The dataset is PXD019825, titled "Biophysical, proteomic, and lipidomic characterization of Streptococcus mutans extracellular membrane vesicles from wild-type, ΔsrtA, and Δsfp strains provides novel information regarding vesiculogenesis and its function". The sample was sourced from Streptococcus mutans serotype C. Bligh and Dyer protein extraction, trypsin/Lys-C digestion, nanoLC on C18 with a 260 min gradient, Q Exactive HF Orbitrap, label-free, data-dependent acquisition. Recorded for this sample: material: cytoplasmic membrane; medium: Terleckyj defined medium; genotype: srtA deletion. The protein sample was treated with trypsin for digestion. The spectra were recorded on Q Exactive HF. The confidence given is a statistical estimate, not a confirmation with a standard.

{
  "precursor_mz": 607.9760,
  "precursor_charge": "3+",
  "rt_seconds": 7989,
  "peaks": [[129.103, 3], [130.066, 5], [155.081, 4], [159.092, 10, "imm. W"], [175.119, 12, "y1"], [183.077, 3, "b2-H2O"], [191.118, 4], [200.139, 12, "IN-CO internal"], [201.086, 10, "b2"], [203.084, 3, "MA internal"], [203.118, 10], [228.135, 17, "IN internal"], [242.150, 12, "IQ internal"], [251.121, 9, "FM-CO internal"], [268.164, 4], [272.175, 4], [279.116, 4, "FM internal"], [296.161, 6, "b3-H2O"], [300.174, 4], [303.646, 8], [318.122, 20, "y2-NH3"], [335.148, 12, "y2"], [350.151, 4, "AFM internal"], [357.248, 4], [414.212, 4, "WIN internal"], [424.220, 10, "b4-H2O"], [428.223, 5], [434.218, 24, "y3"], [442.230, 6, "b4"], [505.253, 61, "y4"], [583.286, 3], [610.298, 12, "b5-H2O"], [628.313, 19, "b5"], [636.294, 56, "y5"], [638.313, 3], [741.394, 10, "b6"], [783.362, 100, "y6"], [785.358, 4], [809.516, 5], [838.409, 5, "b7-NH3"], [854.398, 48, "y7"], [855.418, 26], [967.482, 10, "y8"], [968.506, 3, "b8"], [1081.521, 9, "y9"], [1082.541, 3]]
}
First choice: EAIQWINIAFMAVC(+57.02)R - 0.99
Mods: carbamidomethylation on C14
Theoretical neutral mass: 1820.9066 Da
Error: -0.2 ppm
Matched intensity: 84%
Bond coverage: 12 of 14
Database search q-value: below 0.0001
Protein match: Formate acetyltransferase (pfl, Q59934)
Species: Streptococcus mutans